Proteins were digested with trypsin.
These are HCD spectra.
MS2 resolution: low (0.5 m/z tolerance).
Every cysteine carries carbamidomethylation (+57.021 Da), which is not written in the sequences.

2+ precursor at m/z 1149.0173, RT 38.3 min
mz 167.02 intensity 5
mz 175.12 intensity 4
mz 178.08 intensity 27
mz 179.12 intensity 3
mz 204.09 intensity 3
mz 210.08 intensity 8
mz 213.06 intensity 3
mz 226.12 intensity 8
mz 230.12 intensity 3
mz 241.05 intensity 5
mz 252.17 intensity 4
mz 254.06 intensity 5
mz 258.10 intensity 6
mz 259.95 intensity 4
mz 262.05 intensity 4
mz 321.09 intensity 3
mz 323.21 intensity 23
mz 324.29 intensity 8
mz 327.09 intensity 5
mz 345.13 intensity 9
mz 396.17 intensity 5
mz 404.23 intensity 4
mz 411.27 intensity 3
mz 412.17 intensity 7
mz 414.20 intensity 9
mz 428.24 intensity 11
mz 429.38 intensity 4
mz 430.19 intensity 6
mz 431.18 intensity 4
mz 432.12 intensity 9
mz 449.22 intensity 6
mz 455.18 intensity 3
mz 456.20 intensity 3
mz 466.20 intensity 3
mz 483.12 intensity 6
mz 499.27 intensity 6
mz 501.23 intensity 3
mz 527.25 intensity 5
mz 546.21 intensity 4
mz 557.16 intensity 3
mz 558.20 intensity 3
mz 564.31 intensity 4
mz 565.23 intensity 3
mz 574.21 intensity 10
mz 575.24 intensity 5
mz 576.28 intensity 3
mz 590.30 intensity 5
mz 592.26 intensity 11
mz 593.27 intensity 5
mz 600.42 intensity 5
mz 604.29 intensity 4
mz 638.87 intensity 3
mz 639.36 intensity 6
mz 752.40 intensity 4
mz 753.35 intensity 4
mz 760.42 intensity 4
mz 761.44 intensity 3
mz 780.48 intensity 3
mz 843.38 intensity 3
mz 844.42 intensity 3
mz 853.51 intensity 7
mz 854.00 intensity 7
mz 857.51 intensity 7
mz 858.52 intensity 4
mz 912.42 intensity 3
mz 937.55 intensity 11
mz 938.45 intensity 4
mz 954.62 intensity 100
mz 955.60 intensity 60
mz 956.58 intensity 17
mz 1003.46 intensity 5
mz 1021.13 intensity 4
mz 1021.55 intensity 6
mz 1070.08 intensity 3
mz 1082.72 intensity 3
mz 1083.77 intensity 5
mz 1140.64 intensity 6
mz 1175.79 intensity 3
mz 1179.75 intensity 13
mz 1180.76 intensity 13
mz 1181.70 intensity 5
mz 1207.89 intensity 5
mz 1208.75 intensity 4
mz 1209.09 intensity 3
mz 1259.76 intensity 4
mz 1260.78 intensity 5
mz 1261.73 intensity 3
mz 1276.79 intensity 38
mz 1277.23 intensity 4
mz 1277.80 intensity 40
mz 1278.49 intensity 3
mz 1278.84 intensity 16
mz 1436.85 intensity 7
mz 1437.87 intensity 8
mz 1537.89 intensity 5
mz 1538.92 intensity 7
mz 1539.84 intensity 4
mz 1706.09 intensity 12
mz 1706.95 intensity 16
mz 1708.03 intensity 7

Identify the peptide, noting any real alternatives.
#1 CPSSCPATCPPKPPTCAPGVR - secure

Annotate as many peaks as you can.
175.12 = y1+, 428.24 = y4+, 499.27 = y5+, 857.51 = y8+, 954.62 = y9+, 1082.72 = y10+, 1179.75 = y11+, 1276.79 = y12+, 1436.85 = y13+, 1706.09 = y16+, 258.10 = b2+, 345.13 = b3+, 432.12 = b4+, 592.26 = b5+, 1021.55 = b9+, 411.27 = y4-NH3+, 937.55 = y9-NH3+, 1259.76 = y12-NH3+, 327.09 = b3-H2O+, 414.20 = b4-H2O+, 574.21 = b5-H2O+, 843.38 = b8-H2O+, 1003.46 = b9-H2O+, 230.12 = a2+, 404.23 = a4+, 564.31 = a5+, 429.38 = y4+ M+1, 593.27 = b5+ M+1, 858.52 = y8+ M+1, 938.45 = y9-NH3+ M+1, 955.60 = y9+ M+1

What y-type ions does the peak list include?
y1, y4, y5, y8, y9, y10, y11, y12, y13 and y16.